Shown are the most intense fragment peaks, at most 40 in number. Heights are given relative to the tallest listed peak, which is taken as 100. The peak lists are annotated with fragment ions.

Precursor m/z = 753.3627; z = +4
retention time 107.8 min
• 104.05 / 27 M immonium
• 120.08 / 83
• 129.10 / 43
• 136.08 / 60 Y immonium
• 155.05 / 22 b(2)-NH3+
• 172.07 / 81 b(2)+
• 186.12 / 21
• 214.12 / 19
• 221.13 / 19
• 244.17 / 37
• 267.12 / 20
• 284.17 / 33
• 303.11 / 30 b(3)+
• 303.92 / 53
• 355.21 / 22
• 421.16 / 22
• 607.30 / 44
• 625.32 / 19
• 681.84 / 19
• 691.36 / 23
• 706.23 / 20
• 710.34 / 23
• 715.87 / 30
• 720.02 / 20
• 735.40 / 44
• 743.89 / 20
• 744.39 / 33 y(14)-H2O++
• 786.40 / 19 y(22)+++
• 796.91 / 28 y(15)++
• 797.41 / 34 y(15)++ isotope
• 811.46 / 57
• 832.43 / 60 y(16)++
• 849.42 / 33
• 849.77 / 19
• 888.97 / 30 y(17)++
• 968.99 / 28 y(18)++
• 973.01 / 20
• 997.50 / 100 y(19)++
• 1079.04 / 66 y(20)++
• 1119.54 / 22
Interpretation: GNMYTSSLYGC[+57.0215]LASLLSHHSAQELAGSR
Reliability: highly likely, 90%
Chemical formula: C127H200N38O43S2
Cleavages seen: 9 of 27
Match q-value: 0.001
Source protein: Hydroxymethylglutaryl-CoA synthase, mitochondrial (Hmgcs2, P54869)
Protein's organism: Mus musculus
Observed mass: 3009.422 Da
Termini: one end was not made by the enzyme
Residues whose order the peaks leave open: G1-N2, Y4-S6, S7-L8, S14-R28

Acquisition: The sample comes from Mus musculus. Experimental condition: genotype: wild type; health: healthy. Peptides were produced with trypsin as the protease. Run on Q Exactive HF-X, fragmented with HCD.